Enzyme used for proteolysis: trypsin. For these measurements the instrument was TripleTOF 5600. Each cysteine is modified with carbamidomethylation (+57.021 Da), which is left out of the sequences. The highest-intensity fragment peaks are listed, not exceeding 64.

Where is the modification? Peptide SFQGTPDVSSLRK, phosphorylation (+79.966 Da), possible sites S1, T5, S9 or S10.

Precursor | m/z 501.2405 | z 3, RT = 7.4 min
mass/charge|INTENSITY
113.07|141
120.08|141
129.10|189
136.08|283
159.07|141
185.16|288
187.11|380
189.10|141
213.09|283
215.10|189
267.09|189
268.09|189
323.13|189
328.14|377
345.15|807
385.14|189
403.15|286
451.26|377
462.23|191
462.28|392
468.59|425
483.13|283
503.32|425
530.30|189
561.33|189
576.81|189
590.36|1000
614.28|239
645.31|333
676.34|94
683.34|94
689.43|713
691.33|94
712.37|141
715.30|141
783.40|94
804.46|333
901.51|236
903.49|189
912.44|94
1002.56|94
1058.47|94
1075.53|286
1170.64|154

The position is S1, as in S[+79.9663]FQGTPDVSSLRK. Putting the modification on S1 matches y10++ at 530.30 and y9 at 1002.56; putting it on T5 does not. Localization to S1 is in line with y8++ at 451.26, y5 at 590.36 and y6 at 689.43; localization to S9 is not. The evidence from y8++ at 451.26, y5 at 590.36 and y6 at 689.43 fits S1 and not S10.

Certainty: 0.99
Fragment ions: 120.08 imm F, 129.10 y1-H2O, 159.07 internal GT, 187.11 internal VS, 213.09 internal PD, 345.15 b3-H3PO4, 451.26 y8++, 483.13 b4-NH3, 530.30 y10++, 590.36 y5, 689.43 y6, 715.30 b7-H3PO4, 804.46 y7, 901.51 y8, 1002.56 y9